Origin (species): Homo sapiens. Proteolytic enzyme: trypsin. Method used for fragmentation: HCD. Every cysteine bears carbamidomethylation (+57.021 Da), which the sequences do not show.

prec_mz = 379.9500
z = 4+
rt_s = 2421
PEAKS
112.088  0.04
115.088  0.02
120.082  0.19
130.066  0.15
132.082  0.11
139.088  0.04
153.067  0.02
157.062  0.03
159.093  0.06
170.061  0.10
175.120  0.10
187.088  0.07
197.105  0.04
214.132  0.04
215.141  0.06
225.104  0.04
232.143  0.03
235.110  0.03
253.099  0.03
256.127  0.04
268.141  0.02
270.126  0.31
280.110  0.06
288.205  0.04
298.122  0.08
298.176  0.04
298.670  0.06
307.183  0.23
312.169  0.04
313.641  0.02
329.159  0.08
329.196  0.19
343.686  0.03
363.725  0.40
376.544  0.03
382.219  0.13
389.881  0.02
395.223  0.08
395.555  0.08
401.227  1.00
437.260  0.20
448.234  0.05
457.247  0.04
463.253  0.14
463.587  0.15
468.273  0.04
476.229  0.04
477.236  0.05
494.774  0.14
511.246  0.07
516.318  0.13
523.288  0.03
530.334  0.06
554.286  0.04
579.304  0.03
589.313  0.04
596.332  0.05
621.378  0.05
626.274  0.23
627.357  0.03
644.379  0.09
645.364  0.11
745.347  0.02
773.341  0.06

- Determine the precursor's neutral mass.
  1515.771 Da. Working: subtract the proton mass 1.00728 from the m/z, then multiply by 4.

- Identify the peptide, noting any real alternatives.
  EWGRDFLQRPGR (prob. 0.99)

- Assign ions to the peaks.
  {"112.088": "imm(R-NH3)", "120.082": "imm(F)", "159.093": "imm(W)", "175.120": "y1", "214.132": "y2-H2O", "232.143": "y2", "256.127": "b4-H2O++", "298.122": "b2-H2O", "298.670": "y5-NH3++", "307.183": "y5++", "312.169": "y3-NH3", "313.641": "b5-H2O++", "329.159": "GRD internal", "329.196": "y3", "363.725": "y6++", "382.219": "y9+++", "401.227": "y10+++", "437.260": "y7++", "448.234": "b11+++", "463.253": "y11+++", "463.587": "y11+++ isotope", "468.273": "y4-NH3", "476.229": "GRDF internal", "494.774": "y8++", "511.246": "b4-H2O", "596.332": "y5-NH3", "626.274": "b5-H2O", "773.341": "b6-H2O"}

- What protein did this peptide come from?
  Leukocyte immunoglobulin-like receptor subfamily A member 3 (LILRA3, Q8N6C8), residues 260 to 271.

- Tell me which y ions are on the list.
  y1, y2, y3, y5, y6, y7, y8, y9, y10 and y11.

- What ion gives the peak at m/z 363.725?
  The peak at m/z 363.725 is y6++: the last 6 residues (LQRPGR), charge 2+.

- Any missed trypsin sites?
  After R4; 1 in total.